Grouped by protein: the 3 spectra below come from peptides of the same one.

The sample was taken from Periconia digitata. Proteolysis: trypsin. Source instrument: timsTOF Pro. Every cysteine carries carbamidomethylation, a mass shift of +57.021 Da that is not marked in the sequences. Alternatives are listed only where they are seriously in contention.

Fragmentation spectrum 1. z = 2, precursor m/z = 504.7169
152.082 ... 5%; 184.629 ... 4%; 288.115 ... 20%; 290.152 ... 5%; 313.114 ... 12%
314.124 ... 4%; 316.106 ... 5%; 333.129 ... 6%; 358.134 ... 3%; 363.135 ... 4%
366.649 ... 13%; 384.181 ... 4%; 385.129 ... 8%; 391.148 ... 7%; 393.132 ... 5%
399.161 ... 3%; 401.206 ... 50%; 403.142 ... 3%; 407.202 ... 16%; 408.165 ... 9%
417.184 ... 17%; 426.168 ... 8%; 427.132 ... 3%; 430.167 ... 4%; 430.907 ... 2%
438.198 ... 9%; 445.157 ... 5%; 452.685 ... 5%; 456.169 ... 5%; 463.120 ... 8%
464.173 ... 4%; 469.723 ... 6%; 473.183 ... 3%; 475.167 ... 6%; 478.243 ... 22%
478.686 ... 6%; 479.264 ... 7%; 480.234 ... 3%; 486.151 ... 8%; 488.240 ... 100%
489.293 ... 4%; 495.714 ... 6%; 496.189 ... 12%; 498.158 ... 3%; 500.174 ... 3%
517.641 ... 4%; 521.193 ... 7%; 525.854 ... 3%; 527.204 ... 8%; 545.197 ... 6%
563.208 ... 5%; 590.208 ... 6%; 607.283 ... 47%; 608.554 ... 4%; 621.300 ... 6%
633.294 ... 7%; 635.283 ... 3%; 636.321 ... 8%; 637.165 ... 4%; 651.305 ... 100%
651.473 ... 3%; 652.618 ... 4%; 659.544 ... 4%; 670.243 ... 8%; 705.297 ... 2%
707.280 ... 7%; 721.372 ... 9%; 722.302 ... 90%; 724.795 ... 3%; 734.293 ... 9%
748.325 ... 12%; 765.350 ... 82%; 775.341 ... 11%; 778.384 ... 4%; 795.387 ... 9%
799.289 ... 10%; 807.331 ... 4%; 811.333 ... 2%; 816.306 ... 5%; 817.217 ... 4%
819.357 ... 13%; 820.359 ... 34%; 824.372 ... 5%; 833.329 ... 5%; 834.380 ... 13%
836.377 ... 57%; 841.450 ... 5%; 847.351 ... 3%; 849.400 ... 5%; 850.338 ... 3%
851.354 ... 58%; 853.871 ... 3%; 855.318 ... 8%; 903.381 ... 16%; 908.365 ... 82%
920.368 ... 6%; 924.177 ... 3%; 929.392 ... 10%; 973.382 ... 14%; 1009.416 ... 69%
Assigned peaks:
m/z 401.206: y3 +PER
m/z 488.240: y4 +S
m/z 651.305: y5 +Y
m/z 765.350: y6 +N
m/z 836.377: y7 +A
m/z 358.134: b4
m/z 521.193: b5 +Y
m/z 705.297: b7 +SP
m/z 384.181: y3-NH3
m/z 633.294: y5-H2O
m/z 748.325: y6-NH3
m/z 819.357: y7-NH3
m/z 590.208: b6-H2O
m/z 816.306: b8-H2O
m/z 495.714: parent-H2O²⁺
m/z 464.173: internal DANY
Assignment: GDANYSPER - 0.99
Apparently also in the isolation window: TGEDEATMR, 2+, precursor 505.21. Ions: b3 288.115, b4 403.142, y3 407.202, y4 478.243, y5 607.283, y7 851.354, y8 908.365

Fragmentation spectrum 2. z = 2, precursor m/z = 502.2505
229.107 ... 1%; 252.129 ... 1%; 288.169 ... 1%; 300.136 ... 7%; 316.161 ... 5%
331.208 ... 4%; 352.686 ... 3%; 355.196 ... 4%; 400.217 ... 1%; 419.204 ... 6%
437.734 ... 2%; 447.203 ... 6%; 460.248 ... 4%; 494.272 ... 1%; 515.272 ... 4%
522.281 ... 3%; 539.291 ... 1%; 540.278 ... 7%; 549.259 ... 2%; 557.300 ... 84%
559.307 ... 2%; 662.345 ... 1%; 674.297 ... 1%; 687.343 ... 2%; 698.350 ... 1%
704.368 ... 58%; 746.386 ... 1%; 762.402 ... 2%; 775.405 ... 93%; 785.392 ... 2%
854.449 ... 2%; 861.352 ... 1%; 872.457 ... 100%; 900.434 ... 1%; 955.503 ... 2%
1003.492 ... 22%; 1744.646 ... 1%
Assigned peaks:
m/z 331.208: y3 +GVR
m/z 460.248: y4 +E
m/z 557.300: y5 +P
m/z 704.368: y6 +F
m/z 352.686: y6²⁺
m/z 775.405: y7 +A
m/z 872.457: y8 +P
m/z 300.136: b3 +MPA
m/z 447.203: b4 +F
m/z 539.291: y5-H2O
m/z 540.278: y5-NH3
m/z 687.343: y6-NH3
m/z 854.449: y8-H2O
m/z 1003.492: parent
m/z 316.161: internal PAF
Assignment: MPAFPEGVR - 0.99

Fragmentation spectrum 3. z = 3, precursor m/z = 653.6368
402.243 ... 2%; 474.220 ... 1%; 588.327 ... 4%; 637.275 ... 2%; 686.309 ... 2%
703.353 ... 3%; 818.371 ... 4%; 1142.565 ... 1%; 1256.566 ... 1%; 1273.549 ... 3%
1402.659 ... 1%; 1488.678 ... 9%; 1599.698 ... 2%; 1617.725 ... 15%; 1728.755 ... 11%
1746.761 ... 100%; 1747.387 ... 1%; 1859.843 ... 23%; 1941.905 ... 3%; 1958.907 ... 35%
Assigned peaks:
m/z 402.243: y3 +LNR
m/z 588.327: y4 +W
m/z 703.353: y5 +D
m/z 818.371: y6 +D
m/z 1273.549: y10
m/z 637.275: y10²⁺
m/z 1488.678: y12 +SK
m/z 1617.725: y13 +E
m/z 1746.761: y14 +E
m/z 1859.843: y15 +I
m/z 1256.566: b11
m/z 686.309: b12²⁺ +D
m/z 1599.698: y13-H2O
m/z 1728.755: y14-H2O
m/z 1958.907: parent
m/z 474.220: internal EESK
Assignment: VIEESKPDGWDDWLNR - 0.99

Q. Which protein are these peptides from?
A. Uncharacterized protein (PDIGIT_LOCUS10217, A0A9W4UKR6).

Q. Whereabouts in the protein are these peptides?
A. VIEESKPDGWDDWLNR (73-88), MPAFPEGVR (133-141), GDANYSPER (155-163).

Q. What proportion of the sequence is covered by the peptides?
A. The covered part amounts to 34 of 243 residues (14%).